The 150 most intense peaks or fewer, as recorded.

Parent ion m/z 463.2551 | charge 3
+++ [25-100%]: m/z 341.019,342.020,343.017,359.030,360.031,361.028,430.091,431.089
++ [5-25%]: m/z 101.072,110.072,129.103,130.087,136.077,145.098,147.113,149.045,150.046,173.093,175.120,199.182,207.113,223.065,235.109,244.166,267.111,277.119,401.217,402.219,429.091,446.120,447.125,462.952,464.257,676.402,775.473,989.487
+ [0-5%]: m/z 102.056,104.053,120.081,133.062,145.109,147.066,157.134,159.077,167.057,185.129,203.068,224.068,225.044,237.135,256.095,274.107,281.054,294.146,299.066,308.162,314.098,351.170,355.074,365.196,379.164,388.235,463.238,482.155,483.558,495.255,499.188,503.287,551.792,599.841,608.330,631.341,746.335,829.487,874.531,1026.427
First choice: TALIDDKQSATPK
Assignment confidence: fairly confident, 90%
Competing matches: none
Modifications: none
Molecular formula: C59H102N16O22
Precursor error: +5.8 ppm
Matched intensity: 14%
Cleavages seen: 7 of 12
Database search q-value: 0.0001
Assignments: 145.098 a2; 129.103 y1-H2O; 244.166 y2; 173.093 b2; 147.113 y1; 989.487 y9; 130.087 y1-NH3; 101.072 imm. Q; 608.330 y11 2+; 503.287 y5; 551.792 y10 2+; 631.341 y6; 495.255 y9 2+

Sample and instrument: Species of origin: Saccharomyces cerevisiae. Sample details: material: mitochondria; genotype: fmp40 deletion; method: Orbitrap Exploris 480, DDA positive mode. Protein cleavage by trypsin. Spectra were acquired by HCD fragmentation.